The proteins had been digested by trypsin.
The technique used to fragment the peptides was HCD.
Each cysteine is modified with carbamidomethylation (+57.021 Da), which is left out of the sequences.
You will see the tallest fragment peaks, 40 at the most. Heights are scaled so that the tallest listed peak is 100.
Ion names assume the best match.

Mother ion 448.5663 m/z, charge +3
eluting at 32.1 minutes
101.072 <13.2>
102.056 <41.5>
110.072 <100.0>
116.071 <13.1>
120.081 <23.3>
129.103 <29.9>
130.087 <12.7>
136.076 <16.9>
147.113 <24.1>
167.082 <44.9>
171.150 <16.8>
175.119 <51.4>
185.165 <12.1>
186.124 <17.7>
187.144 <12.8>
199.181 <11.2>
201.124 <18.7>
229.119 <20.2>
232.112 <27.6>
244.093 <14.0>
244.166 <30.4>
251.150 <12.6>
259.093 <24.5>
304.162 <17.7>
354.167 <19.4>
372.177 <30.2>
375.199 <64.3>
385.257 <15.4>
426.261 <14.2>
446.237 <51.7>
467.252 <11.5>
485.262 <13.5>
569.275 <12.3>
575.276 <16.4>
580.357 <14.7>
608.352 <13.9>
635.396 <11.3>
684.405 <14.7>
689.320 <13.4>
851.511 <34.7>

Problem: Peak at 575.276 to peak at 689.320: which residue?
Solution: Measured gap 114.044 versus residue mass 114.043: a match to asparagine (N).

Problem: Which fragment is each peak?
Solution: 175.119 (y1); 304.162 (y2); 375.199 (y3); 446.237 (y4); 575.276 (y5); 689.320 (y6); 259.093 (b2); 372.177 (b3); 485.262 (b4); 354.167 (b3-H2O); 467.252 (b4-H2O); 102.056 (a1)

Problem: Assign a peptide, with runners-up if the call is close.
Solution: EELLVANEAAER
How sure: 0.99

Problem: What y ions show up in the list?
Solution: y1, y2, y3, y4, y5 and y6.

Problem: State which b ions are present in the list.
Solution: b2, b3 and b4.